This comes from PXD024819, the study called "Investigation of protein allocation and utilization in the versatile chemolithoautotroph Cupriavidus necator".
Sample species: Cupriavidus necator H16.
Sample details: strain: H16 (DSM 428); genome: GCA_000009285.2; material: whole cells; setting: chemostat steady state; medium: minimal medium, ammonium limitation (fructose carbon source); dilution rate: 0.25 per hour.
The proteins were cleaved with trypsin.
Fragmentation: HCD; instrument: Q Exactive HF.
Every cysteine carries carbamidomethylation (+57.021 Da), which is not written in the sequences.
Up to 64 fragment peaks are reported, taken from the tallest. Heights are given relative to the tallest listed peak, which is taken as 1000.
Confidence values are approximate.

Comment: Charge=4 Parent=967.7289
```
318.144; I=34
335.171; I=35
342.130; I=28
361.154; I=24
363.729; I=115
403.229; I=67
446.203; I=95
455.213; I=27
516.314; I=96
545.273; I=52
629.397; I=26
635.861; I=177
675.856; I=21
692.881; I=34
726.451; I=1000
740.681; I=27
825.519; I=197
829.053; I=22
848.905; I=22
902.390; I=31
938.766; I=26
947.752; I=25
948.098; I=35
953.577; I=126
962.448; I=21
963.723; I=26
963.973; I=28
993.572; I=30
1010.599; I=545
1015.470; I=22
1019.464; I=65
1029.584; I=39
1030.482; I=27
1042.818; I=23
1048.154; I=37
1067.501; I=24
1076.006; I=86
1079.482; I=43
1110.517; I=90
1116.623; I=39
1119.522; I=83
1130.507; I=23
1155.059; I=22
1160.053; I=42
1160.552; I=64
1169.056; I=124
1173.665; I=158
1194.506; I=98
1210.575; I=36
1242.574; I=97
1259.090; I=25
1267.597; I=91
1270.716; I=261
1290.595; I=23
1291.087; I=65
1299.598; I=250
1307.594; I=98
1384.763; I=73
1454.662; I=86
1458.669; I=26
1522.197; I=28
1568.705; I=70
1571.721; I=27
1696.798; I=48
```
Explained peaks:
  403.229 y3 +VER
  516.314 y4 +L
  629.397 y5 +I
  726.451 y6 +P
  363.729 y6 2+
  825.519 y7 +V
  953.577 y8 +Q
  1010.599 y9 +G
  1173.665 y10 +Y
  1270.716 y11 +P
  635.861 y11 2+
  1384.763 y12 +N
  692.881 y12 2+
  1079.482 b9
  1194.506 b10 +D
  1307.594 b11 +L
  1454.662 b12 +F
  1568.705 b13 +N
  1696.798 b14 +K
  848.905 b14 2+
  1019.464 b17 2+ +PED
  1076.006 b18 2+ +I
  1119.522 b19 2+ +S
  1169.056 b20 2+ +V
  1242.574 b21 2+ +M(+15.99)
  1299.598 b22 2+ +N
  1522.197 b26 2+
  1571.721 b27 2+ +V
  1048.154 b27 3+
  993.572 y9-NH3
  1130.507 b10-CH4SO
  1067.501 b18-NH3 2+
  1110.517 b19-H2O 2+
  1160.053 b20-H2O 2+
  1160.552 b20-NH3 2+
  1290.595 b22-H2O 2+
  1291.087 b22-NH3 2+
  318.144 int. PYG
  342.130 int. PED
  361.154 int. VM(+15.99)N
  446.203 int. PYGQ
  455.213 int. PEDI
  545.273 int. PYGQV
Best candidate: GM(+15.99)DFEIRDVDLFNKPEDISVM(+15.99)NPYGQVPILVER (prob. 99%)
Modified residues: oxidation on M2 and oxidation on M21 | Molecular formula: C171H267N43O55S2 | Cleavages seen: 20 of 32 | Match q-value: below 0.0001 | Species: Cupriavidus necator | Precursor neutral mass: 3866.886 Da